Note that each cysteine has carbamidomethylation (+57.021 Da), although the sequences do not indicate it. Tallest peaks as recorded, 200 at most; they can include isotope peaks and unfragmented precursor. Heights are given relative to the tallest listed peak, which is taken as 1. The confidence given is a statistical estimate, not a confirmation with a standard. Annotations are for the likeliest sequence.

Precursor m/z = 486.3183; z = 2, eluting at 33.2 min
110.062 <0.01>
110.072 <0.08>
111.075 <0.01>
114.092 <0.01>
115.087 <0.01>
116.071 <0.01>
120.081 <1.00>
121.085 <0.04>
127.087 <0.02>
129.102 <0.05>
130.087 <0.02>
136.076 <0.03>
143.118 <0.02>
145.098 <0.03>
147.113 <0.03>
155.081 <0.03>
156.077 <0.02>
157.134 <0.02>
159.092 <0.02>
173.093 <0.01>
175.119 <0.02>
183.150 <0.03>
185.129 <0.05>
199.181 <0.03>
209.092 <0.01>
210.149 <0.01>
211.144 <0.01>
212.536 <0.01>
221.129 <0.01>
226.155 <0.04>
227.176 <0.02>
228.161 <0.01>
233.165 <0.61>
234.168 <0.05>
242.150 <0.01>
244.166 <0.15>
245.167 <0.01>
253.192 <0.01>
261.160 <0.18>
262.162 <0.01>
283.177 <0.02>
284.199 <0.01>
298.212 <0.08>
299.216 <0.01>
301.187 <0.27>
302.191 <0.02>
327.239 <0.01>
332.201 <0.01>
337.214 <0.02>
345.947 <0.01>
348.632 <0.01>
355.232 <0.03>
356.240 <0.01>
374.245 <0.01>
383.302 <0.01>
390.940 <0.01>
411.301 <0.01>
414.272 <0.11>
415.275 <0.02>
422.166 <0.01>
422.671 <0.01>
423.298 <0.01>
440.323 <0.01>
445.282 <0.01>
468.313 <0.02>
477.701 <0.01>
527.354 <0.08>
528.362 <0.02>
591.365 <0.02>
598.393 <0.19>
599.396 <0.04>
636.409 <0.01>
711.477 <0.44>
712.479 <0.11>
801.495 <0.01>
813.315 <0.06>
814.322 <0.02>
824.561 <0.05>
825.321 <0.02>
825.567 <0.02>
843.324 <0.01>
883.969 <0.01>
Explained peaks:
F immonium: 120.08
F immonium M+1: 121.09
internal GP-CO: 127.09
y1-H2O: 129.10
y1-NH3: 130.09
y1: 147.11
internal GP: 155.08
internal LA-CO: 157.13
internal LA: 185.13
internal LL-CO: 199.18
y2-H2O: 226.16
internal LL: 227.18
a2: 233.17
a2 M+1: 234.17
y2: 244.17
y2 M+1: 245.17
b2: 261.16
b2 M+1: 262.16
y3-H2O: 283.18
internal LLG: 284.20
internal LLA: 298.21
internal LLA M+1: 299.22
y3: 301.19
y3 M+1: 302.19
internal ALLG: 355.23
y7(2+): 356.24
b3: 374.25
y4: 414.27
y4 M+1: 415.28
b4: 445.28
y5: 527.35
y5 M+1: 528.36
y6: 598.39
y6 M+1: 599.40
y7: 711.48
y7 M+1: 712.48
y8: 824.56
y8 M+1: 825.57
Leading candidate: FLLALLGPK (confidence 99%)
PTMs: none
Elemental formula: C49H82N10O10
Precursor mass error: +0.5 ppm
Share of listed intensity explained: 86%
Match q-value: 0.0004
Order not fixed by the main ion series: none

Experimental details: The peptides come from proteins digested with trypsin. Acquisition was done on Q Exactive.